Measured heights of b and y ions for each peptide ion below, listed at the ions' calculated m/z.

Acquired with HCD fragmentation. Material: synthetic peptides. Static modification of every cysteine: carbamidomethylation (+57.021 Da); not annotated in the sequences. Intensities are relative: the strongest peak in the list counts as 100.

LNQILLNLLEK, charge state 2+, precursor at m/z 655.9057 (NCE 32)
147.113 : 9.3 (y1), 228.134 : 50.4 (b2), 276.155 : 15.2 (y2), 356.193 : 76.1 (b3), 365.229 : 0.6 (y6^2)
389.239 : 17.8 (y3), 421.771 : 2.4 (y7^2), 469.277 : 16.8 (b4), 502.324 : 14.1 (y4), 542.342 : 0.8 (y9^2)
582.361 : 11.3 (b5), 616.366 : 37.0 (y5), 695.445 : 3.5 (b6), 729.451 : 54.8 (y6), 809.488 : 2.5 (b7)
842.535 : 100.0 (y7), 922.572 : 1.2 (b8), 955.619 : 44.1 (y8), 1083.677 : 18.2 (y9), 1197.720 : 4.2 (y10)

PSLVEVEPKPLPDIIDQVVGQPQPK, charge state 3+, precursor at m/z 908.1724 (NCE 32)
147.113 : 4.6 (y1), 185.092 : 37.9 (b2), 244.166 : 78.6 (y2), 298.176 : 65.7 (b3), 372.224 : 3.7 (y3)
397.245 : 35.3 (b4), 469.277 : 100.0 (y4), 490.277 : 2.0 (b9^2), 526.287 : 40.9 (b5), 625.356 : 35.1 (b6)
654.357 : 72.1 (y6), 701.385 : 15.2 (b13^2), 753.425 : 96.5 (y7), 757.927 : 11.4 (b14^2), 767.417 : 6.3 (y14^2)
814.469 : 2.6 (b15^2), 851.451 : 2.8 (b8), 852.494 : 38.1 (y8), 871.982 : 9.8 (b16^2), 872.486 : 23.0 (y16^2)
936.012 : 11.5 (b17^2), 936.533 : 13.6 (y17^2), 979.546 : 6.1 (b9), 980.552 : 22.4 (y9), 985.060 : 18.8 (y18^2)
985.546 : 26.0 (b18^2), 1049.581 : 2.6 (y19^2), 1076.599 : 1.7 (b10), 1095.579 : 49.8 (y10), 1099.115 : 4.9 (y20^2)
1163.636 : 9.5 (y21^2), 1189.683 : 16.4 (b11), 1208.663 : 15.2 (y11), 1213.171 : 5.9 (y22^2), 1269.713 : 2.4 (y23^2)
1313.229 : 3.5 (y24^2), 1321.747 : 4.2 (y12), 1401.762 : 8.7 (b13), 1436.774 : 1.9 (y13), 1514.846 : 11.5 (b14)
1533.827 : 14.0 (y14), 1627.931 : 3.3 (b15), 1742.958 : 4.5 (b16), 1743.964 : 11.5 (y16)

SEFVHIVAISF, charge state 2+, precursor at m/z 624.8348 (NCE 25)
166.086 : 51.4 (y1), 217.082 : 4.6 (b2), 253.118 : 100.0 (y2), 364.150 : 1.9 (b3), 366.202 : 4.0 (y3)
437.239 : 2.1 (y4), 442.237 : 5.2 (b8^2), 463.219 : 1.0 (b4), 498.779 : 2.9 (b9^2), 542.295 : 7.8 (b10^2)
600.278 : 6.7 (b5), 713.362 : 18.0 (b6), 786.451 : 1.2 (y7), 812.430 : 22.3 (b7), 883.467 : 66.4 (b8)
996.551 : 62.4 (b9), 1032.588 : 1.9 (y9), 1083.583 : 19.8 (b10)

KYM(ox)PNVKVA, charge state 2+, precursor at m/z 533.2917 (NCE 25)
189.123 : 22.3 (y2), 292.166 : 2.2 (b2), 317.218 : 6.6 (y3), 325.652 : 1.0 (b5^2), 387.713 : 0.5 (y7^2)
416.287 : 0.7 (y4), 439.201 : 8.9 (b3), 469.244 : 1.3 (y8^2), 488.768 : 100.0 (b8^2), 536.254 : 0.3 (b4)
627.382 : 8.8 (y6), 650.297 : 3.6 (b5), 749.365 : 32.7 (b6), 774.418 : 3.9 (y7), 877.460 : 22.4 (b7)
937.481 : 5.9 (y8)

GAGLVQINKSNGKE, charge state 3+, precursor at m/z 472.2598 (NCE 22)
129.066 : 19.8 (b2), 148.060 : 84.9 (y1), 186.087 : 6.4 (b3), 276.155 : 0.4 (y2), 299.171 : 8.5 (b4)
331.677 : 1.0 (y6^2), 333.177 : 0.7 (y3), 388.698 : 2.8 (y7^2), 398.240 : 3.9 (b5), 445.241 : 5.1 (y8^2)
447.220 : 1.3 (y4), 509.270 : 18.3 (y9^2), 526.298 : 0.5 (b6), 534.252 : 1.9 (y5), 558.804 : 58.3 (y10^2)
615.346 : 8.9 (y11^2), 643.857 : 100.0 (y12^2), 662.347 : 0.5 (y6), 679.375 : 0.4 (y13^2), 776.390 : 1.5 (y7)
889.474 : 1.6 (y8), 1017.532 : 0.5 (y9)